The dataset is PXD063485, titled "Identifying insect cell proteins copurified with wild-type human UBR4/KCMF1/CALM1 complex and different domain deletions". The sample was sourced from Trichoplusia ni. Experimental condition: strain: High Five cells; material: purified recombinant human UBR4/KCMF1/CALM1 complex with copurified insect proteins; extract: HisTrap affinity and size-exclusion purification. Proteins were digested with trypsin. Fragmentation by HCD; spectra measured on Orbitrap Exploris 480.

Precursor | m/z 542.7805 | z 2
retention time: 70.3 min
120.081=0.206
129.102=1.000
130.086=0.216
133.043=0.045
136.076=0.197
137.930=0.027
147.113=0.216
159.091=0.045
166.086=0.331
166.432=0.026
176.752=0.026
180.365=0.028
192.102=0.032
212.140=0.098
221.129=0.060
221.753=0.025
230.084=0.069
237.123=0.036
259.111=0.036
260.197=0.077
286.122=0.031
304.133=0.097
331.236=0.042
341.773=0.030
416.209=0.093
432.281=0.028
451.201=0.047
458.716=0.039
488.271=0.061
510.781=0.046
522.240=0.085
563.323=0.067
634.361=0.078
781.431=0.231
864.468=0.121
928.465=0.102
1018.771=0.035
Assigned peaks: 120.081 imm(F) | 129.102 a1 | 130.086 y1-NH3 | 147.113 y1 | 260.197 y2 | 286.122 b2-H2O | 304.133 b2 | 331.236 y3 | 432.281 y4 | 451.201 b3 | 510.781 prec-CH4SO++ | 522.240 b4 | 563.323 y5 | 634.361 y6 | 781.431 y7 | 864.468 y8-CH4SO | 928.465 y8
Likeliest peptide: [Carbamidomethyl]-VM[Oxidation]FAMTAIK, probability 90%
Elemental formula: C48H81N11O13S2 | Share of listed intensity explained: 67% | Cleavages seen: 8 of 8 | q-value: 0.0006 | From protein: Small ribosomal subunit protein uS13 (LOC113493481, A0A2H4WW82) | Organism: Trichoplusia ni | Measured neutral mass: 1083.546 Da | Stretches of unproven order: none